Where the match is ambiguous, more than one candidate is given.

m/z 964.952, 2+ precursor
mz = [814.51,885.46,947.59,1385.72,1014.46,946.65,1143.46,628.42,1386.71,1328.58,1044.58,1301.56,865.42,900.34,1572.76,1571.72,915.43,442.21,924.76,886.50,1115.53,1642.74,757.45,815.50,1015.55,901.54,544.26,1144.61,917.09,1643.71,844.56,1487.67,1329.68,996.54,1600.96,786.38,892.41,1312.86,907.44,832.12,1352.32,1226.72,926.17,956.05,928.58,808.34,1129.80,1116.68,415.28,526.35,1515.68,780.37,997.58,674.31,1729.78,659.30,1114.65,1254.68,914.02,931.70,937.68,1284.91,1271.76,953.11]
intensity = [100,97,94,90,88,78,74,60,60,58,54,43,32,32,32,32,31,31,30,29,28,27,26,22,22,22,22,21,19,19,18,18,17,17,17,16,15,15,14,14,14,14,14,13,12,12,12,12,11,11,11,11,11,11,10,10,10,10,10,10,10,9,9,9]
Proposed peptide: KASAGEGGQEEAGEGELGPR (almost certain, 99%)
Mods: none | Monoisotopic mass: 1927.8872 Da | Matched intensity: 69% | Observed mass: 1927.889 Da | Residues the ladder does not order: K1-A2, G8-Q9, G15-E16, L17-R20
Ions assigned: 814.51 y8; 885.46 y9; 1385.72 y14; 1014.46 y10; 1143.46 y11; 628.42 y6; 1386.71 y14 isotope; 1328.58 y13; 1044.58 b11; 1301.56 b14; 865.42 y18^2; 1572.76 y16 isotope; 1571.72 y16; 915.43 b10; 442.21 y4; 886.50 y9 isotope; 1115.53 b12; 1642.74 y17; 757.45 y7; 815.50 y8 isotope; 1015.55 y10 isotope; 544.26 b6; 1144.61 y11 isotope; 1643.71 y17 isotope; 1487.67 b16; 1329.68 y13 isotope; 996.54 y10-18; 786.38 b9; 956.05 precursor-18^2; 1116.68 b12 isotope; 415.28 b5; 526.35 b6-18; 997.58 y10-18 isotope; 1729.78 y18

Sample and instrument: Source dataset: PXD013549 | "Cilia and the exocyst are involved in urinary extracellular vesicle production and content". The sample was obtained from Canis lupus familiaris. Recorded for this sample: strain: MDCK; material: extracellular vesicles from conditioned medium; medium: MEM with 5% exosome-depleted FBS; extract: ultracentrifugation pellet, tryptic digest. The peptides result from digestion with trypsin. The mass spectrometer was LTQ Orbitrap Elite. Fragment tolerance: 0.5 m/z.